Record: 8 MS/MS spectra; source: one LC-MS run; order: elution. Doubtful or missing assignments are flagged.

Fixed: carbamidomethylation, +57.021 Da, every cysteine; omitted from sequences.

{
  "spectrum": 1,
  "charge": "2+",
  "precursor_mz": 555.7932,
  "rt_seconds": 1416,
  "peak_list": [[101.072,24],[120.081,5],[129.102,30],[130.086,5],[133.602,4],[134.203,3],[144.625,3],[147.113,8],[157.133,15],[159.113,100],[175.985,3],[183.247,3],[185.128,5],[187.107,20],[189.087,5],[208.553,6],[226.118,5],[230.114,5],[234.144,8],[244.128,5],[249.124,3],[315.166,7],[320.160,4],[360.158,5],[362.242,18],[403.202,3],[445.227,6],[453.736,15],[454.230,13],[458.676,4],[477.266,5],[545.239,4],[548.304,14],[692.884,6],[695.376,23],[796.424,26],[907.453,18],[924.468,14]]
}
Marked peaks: 147.113: y1, 234.144: y2, 362.242: y3, 477.266: y4, 548.304: y5, 695.376: y6, 796.424: y7, 924.468: y8, 187.107: b2, 315.166: b3, 129.102: y1-H2O, 130.086: y1-NH3, 907.453: y8-NH3, 453.736: y8-H2O 2+, 454.230: y8-NH3 2+, 159.113: a2, 230.114: internal QT, 244.128: internal DK, 249.124: internal TF, 320.160: internal TFA, 101.072: Imm-Q, 120.081: Imm-F
Rank 1: SVQTFADKSK
Estimated confidence: very high, 99%
Close rivals: nothing close
Molecular formula: C48H79N13O17 | Share of listed intensity explained: 82% | Bond coverage: 8 of 9

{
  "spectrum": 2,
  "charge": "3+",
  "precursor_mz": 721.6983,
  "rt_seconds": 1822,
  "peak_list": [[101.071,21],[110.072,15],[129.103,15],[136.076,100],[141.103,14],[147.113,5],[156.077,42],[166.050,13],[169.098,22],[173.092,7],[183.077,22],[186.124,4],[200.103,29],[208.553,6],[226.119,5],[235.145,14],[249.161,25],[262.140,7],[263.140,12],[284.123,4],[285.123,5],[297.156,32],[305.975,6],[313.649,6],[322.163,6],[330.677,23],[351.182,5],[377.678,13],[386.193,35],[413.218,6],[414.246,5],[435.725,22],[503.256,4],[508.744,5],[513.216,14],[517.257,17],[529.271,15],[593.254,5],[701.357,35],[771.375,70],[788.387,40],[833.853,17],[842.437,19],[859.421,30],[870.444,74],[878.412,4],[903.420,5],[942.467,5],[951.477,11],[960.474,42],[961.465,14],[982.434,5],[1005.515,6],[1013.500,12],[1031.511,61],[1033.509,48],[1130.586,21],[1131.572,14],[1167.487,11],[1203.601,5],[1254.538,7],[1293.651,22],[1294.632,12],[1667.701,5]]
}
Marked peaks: 147.113: y1, 262.140: y2, 701.357: y6, 351.182: y6 2+, 788.387: y7, 859.421: y8, 960.474: y9, 1031.511: y10, 1130.586: y11, 1293.651: y12, 414.246: b4, 529.271: b5, 322.163: b6 2+, 771.375: b7, 386.193: b7 2+, 870.444: b8, 435.725: b8 2+, 1033.509: b9, 517.257: b9 2+, 1203.601: b11, 951.477: b18 2+, 129.103: y1-H2O, 942.467: y9-H2O, 1013.500: y10-H2O, 313.649: b6-NH3 2+, 377.678: b7-NH3 2+, 508.744: b9-NH3 2+, 1005.515: a9, 141.103: internal PA-CO, 169.098: internal PA, 173.092: internal AT, 235.145: internal VY-CO, 263.140: internal VY, 101.071: Imm-Q, 136.076: Imm-Y
Rank 1: SRAVDNQVYVATASPARDDK
Estimated confidence: very high, 99%
Close rivals: nothing close
Molecular formula: C90H147N29O33 | Share of listed intensity explained: 69% | Bond coverage: 13 of 19

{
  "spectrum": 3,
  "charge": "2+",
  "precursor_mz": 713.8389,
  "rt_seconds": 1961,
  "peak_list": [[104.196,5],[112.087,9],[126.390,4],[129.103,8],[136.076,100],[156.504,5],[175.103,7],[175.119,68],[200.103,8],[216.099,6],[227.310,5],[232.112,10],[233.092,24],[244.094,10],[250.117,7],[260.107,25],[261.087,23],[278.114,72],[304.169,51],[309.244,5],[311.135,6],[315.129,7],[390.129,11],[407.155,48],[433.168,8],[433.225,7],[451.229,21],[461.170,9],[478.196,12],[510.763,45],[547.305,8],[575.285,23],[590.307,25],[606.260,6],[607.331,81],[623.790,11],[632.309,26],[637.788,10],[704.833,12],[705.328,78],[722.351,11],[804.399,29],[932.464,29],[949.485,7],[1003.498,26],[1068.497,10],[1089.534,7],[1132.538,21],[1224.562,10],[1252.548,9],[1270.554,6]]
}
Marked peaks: 175.119: y1, 607.331: y4, 722.351: y5, 949.485: y7, 510.763: y8 2+, 575.285: y9 2+, 632.309: y10 2+, 278.114: b2, 407.155: b3, 478.196: b4, 606.260: b5, 705.328: b6, 1252.548: b10, 590.307: y4-NH3, 804.399: y6-NH3, 932.464: y7-NH3, 1003.498: y8-NH3, 1132.538: y9-NH3, 623.790: y10-NH3 2+, 260.107: b2-H2O, 261.087: b2-NH3, 390.129: b3-NH3, 461.170: b4-NH3, 250.117: a2, 1224.562: a10, 704.833: parent-H2O 2+, 200.103: internal AQ, 216.099: internal NE-CO, 244.094: internal NE, 315.129: internal NEA, 112.087: Imm-R-NH3, 136.076: Imm-Y
Rank 1: YNEAQVDFRER
Estimated confidence: very high, 99%
Close rivals: nothing close
Molecular formula: C61H91N19O21 | Share of listed intensity explained: 81% | Bond coverage: 8 of 10

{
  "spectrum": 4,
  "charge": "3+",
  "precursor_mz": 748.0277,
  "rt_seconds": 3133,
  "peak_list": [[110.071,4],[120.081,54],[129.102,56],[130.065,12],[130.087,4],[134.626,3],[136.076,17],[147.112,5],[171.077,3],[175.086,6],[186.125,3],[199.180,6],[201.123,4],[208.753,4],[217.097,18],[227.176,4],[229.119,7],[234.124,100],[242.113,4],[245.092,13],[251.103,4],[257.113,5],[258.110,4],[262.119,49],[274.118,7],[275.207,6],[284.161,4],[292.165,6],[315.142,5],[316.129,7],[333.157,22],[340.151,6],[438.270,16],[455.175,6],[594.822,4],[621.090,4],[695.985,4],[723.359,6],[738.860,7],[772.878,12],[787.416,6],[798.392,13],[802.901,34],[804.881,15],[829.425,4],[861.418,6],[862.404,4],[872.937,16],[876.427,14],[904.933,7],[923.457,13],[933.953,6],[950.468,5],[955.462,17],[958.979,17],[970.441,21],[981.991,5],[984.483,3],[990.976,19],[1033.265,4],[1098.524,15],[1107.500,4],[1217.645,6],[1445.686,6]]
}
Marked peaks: 147.112: y1, 275.207: y2, 438.270: y3, 798.392: y7, 970.441: y9, 1098.524: y10, 1445.686: y13, 723.359: y13 2+, 804.881: y14 2+, 861.418: y15 2+, 904.933: y16 2+, 955.462: y17 2+, 990.976: y18 2+, 262.119: b2, 333.157: b3, 129.102: y1-H2O, 130.087: y1-NH3, 772.878: y14-CH4SO 2+, 829.425: y15-CH4SO 2+, 872.937: y16-CH4SO 2+, 923.457: y17-CH4SO 2+, 958.979: y18-CH4SO 2+, 981.991: y18-H2O 2+, 245.092: b2-NH3, 315.142: b3-H2O, 316.129: b3-NH3, 234.124: a2, 201.123: internal SL, 251.103: internal YS, 292.165: internal YK, 120.081: Imm-F, 136.076: Imm-Y
Rank 1: NFATSLYSM[Oxidation]IKGDTSGDYKK
Estimated confidence: very high, 99%
Close rivals: nothing close
Molecular formula: C98H152N24O34S | Share of listed intensity explained: 73% | Bond coverage: 12 of 19

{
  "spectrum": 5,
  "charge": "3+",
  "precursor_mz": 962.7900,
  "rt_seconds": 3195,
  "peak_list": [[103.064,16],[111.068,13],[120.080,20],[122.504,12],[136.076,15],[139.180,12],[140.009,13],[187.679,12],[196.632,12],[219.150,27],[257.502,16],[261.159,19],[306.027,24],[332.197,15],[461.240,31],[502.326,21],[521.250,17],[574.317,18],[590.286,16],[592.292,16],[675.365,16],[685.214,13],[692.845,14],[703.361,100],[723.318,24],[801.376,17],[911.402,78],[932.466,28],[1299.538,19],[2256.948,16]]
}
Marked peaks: 521.250: y4, 592.292: y5, 723.318: y6, 911.402: y8, 1299.538: y11, 932.466: b8, 801.376: b7-H2O, 219.150: a2, 120.080: Imm-F
Rank 1: FVSENKNLPIENTTDCLSTMASVCR
Estimated confidence: high, 90%
Close rivals: nothing close
Molecular formula: C119H196N34O43S3 | Share of listed intensity explained: 37% | Bond coverage: 6 of 24

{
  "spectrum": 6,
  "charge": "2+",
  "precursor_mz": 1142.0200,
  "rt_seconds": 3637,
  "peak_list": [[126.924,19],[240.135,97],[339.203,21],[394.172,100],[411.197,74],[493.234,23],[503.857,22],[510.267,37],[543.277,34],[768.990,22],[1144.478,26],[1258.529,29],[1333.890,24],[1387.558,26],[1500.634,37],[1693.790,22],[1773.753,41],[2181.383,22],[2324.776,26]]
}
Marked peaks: 543.277: y4, 1144.478: y9, 1258.529: y10, 1387.558: y11, 1500.634: y12, 1773.753: y14, 411.197: b5, 510.267: b6, 394.172: b5-NH3, 493.234: b6-NH3
Rank 1: GNPAAVCLLENELDEDMHQK
Estimated confidence: high, 90%
Close rivals: nothing close
Molecular formula: C94H151N27O35S2 | Share of listed intensity explained: 61% | Bond coverage: 7 of 19

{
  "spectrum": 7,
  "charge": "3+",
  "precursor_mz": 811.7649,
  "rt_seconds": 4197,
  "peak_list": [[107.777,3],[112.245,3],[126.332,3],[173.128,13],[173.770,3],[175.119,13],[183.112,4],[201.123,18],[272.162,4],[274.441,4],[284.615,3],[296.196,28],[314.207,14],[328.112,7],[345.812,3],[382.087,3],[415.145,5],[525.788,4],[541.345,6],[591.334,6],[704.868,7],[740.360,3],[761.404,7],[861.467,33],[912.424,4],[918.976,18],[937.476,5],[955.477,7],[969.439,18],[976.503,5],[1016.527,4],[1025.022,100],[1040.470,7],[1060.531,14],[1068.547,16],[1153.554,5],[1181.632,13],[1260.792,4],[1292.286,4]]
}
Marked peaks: nothing assigned
Rank 1: unassigned

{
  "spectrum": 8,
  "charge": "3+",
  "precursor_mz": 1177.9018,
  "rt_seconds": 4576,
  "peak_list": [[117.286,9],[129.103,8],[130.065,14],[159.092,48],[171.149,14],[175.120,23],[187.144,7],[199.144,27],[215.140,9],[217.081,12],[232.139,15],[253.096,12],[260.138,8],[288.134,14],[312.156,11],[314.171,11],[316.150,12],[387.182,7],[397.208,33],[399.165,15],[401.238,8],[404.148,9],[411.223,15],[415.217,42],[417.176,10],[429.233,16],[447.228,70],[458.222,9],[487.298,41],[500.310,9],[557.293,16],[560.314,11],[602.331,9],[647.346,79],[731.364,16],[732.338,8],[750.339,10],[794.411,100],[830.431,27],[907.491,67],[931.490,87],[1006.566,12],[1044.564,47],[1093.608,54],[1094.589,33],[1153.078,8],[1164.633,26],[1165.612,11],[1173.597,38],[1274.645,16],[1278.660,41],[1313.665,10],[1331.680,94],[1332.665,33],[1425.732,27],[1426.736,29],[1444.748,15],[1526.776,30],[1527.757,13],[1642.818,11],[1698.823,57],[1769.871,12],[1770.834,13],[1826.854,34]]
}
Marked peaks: 175.120: y1, 487.298: y4, 602.331: y5, 731.364: y6, 830.431: y7, 931.490: y8, 1044.564: y9, 1173.597: y10, 1274.645: y11, 1331.680: y12, 1444.748: y13, 288.134: b2, 417.176: b3, 750.339: b6, 1313.665: y12-H2O, 1426.736: y13-H2O, 1642.818: y15-NH3, 1332.665: y23-NH3 2+, 399.165: b3-H2O, 732.338: b6-H2O, 260.138: a2, 159.092: Imm-W
Rank 1: WTEYGLTFTEKWNTDNTLGTEITVEDQLAR
Estimated confidence: high, 90%
Close rivals: nothing close
Molecular formula: C157H235N39O54 | Share of listed intensity explained: 37% | Bond coverage: 14 of 29

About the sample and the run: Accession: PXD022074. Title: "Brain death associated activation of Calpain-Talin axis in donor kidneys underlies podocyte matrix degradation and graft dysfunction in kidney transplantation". The biological material was derived from Homo sapiens. The study asks whether proteolytic degradation of podocyte cytoskeletal proteins in kidneys donated after brain death relates to post-transplant graft dysfunction. Pooled donor kidney biopsies from suboptimal and good outcome groups were separated by SDS-PAGE, and gel lanes were cut into slices for protein topography and migration analysis (PROTOMAP). Each pool was run in two aliquot lanes. Peptides were generated by digestion with trypsin. Instrument used: Q Exactive HF.